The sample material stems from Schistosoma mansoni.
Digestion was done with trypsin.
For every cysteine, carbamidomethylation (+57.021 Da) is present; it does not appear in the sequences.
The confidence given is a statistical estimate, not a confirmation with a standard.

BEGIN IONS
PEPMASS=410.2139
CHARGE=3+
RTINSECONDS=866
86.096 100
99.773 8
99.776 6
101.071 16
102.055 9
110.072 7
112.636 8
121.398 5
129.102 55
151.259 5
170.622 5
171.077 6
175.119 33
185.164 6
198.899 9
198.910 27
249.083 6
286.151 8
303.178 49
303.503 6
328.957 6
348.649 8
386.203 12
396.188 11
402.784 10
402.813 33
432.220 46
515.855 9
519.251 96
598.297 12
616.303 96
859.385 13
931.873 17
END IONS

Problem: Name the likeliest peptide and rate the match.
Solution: IKQENPSEQR
Confidence in the match: 98%

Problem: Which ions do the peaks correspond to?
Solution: Imm-L/I 86.10, Imm-Q 101.07, Imm-E 102.06, y1 175.12, y2-NH3 286.15, y2 303.18, KQE internal 386.20, y3 432.22, y4 519.25, y5-H2O 598.30, y5 616.30, y7 859.39

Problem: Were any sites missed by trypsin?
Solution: The enzyme failed to cut after K2, giving a count of 1.